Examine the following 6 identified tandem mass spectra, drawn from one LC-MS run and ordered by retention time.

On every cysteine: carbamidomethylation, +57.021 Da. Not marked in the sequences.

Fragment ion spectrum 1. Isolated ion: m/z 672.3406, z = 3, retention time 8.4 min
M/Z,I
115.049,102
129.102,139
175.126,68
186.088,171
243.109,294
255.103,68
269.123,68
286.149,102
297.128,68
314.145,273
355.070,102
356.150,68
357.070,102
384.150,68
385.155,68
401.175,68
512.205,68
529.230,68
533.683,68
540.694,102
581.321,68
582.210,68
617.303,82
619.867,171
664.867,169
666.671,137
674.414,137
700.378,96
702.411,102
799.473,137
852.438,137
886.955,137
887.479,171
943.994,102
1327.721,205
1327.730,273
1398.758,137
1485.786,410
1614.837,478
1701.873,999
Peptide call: GANASESAPSESKPAVSVAAGK - 90%
Modified residues: none
Backbone bonds with an ion: 9 of 21
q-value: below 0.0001
Order taken from the database: G1-A2, P9-K13, A15-K22
Peak assignments: 129.102 is y1-18, 186.088 is internal-AN, 243.109 is b3, 286.149 is a4, 314.145 is b4, 384.150 is b5-17, 401.175 is b5, 512.205 is b6-18, 666.671 is p-17^3, 702.411 is y8, 799.473 is y9, 886.955 is y19^2, 943.994 is y20^2, 1327.721 is y14, 1398.758 is y15, 1485.786 is y16, 1614.837 is y17, 1701.873 is y18

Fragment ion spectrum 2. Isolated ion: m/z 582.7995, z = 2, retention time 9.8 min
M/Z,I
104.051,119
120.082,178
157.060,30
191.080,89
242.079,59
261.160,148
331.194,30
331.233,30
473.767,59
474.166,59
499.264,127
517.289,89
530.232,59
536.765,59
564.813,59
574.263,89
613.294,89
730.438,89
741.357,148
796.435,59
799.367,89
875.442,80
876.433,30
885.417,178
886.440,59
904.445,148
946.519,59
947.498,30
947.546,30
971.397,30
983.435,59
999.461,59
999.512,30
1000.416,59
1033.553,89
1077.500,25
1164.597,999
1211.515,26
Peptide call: MSSELKLDNK - 90%
Modified residues: none
Backbone bonds with an ion: 4 of 9
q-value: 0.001
Order taken from the database: S3-E4, L5-D8, N9-K10
Peak assignments: 104.051 is immonium M, 261.160 is y2, 473.767 is y8^2, 517.289 is y9^2, 530.232 is b5-18, 730.438 is y6, 886.440 is b8-18, 904.445 is b8, 946.519 is y8, 1033.553 is y9, 1164.597 is p

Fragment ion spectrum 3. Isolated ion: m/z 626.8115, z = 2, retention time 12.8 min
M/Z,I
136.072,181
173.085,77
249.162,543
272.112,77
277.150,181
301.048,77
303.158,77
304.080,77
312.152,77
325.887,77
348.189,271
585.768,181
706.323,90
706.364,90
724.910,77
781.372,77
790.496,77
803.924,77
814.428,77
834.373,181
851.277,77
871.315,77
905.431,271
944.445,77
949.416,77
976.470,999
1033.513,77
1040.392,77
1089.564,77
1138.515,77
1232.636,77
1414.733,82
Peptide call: YLAAQDSITDR - 90%
Modified residues: none
Backbone bonds with an ion: 4 of 10
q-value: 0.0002
Order taken from the database: A4-Q5, D6-R11
Peak assignments: 249.162 is a2, 277.150 is b2, 348.189 is b3, 706.323 is y6, 905.431 is y8, 976.470 is y9, 1089.564 is y10

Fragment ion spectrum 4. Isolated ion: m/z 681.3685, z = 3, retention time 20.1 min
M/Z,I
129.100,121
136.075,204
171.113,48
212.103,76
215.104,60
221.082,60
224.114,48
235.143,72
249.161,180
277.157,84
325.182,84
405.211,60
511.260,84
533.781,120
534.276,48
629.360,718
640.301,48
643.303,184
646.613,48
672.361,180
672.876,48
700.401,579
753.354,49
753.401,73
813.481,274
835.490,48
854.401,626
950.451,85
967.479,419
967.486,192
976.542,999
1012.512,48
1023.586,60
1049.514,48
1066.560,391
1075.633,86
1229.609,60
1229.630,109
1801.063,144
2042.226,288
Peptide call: DVKGENPNLVYIAPSGIQK - 90%
Modified residues: none
Backbone bonds with an ion: 8 of 18
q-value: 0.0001
Order taken from the database: D1-V2, K3-N6, P7-N8, P14-K19
Peak assignments: 136.075 is immonium Y, 171.113 is internal-GI, 212.103 is internal-NP, 215.104 is b2, 249.161 is internal-YI-28, 277.157 is internal-YI, 325.182 is b3-18, 511.260 is b5-18, 533.781 is b10^2, 629.360 is y6, 643.303 is b6, 700.401 is y7, 813.481 is y8, 854.401 is b8, 950.451 is b9-17, 967.486 is b9, 976.542 is y9, 1049.514 is b10-17, 1066.560 is b10, 1075.633 is y10, 1229.609 is b11

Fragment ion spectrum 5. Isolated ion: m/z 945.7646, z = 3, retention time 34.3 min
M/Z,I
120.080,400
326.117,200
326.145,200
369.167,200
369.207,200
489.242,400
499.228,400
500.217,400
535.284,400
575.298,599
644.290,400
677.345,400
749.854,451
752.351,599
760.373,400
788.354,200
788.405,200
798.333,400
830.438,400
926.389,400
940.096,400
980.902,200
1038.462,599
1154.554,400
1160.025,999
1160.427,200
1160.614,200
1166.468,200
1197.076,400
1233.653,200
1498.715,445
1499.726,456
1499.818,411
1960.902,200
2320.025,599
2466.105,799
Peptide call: GPTNFGWDSVFEPDGFDKTYAELDK - 90%
Modified residues: none
Backbone bonds with an ion: 6 of 24
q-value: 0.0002
Order taken from the database: G1-N4, G6-W7, S9-E12, P13-Y20, A21-K25
Peak assignments: 120.080 is immonium F, 499.228 is b5-18, 500.217 is b5-17, 575.298 is y5, 749.854 is y13^2, 940.096 is p-17^3, 1038.462 is y18^2, 1160.025 is y20^2, 1498.715 is y13, 1499.726 is y13 isotope, 1960.902 is y17, 2466.105 is y21

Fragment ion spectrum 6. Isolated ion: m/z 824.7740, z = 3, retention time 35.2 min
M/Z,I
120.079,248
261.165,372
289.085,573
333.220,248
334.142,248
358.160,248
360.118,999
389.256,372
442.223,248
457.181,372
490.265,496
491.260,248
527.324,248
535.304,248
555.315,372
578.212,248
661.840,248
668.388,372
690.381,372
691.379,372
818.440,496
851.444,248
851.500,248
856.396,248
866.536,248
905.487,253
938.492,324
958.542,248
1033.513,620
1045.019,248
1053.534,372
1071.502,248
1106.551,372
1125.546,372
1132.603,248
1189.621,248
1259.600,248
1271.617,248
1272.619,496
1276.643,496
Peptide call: VLDGAVLVVCAVSGVQSQTVTVDR - 90%
Modified residues: only the fixed ones
Backbone bonds with an ion: 8 of 23
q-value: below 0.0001
Order taken from the database: V1-V6, L7-V9, C10-V12, V15-S17, T19-V20, T21-R24
Peak assignments: 490.265 is y4, 527.324 is a6, 555.315 is b6, 690.381 is y6, 818.440 is y7, 866.536 is b9, 1132.603 is y10, 1189.621 is y11, 1276.643 is y12

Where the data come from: Digestion protease: trypsin. The measurements were made on TripleTOF 6600+.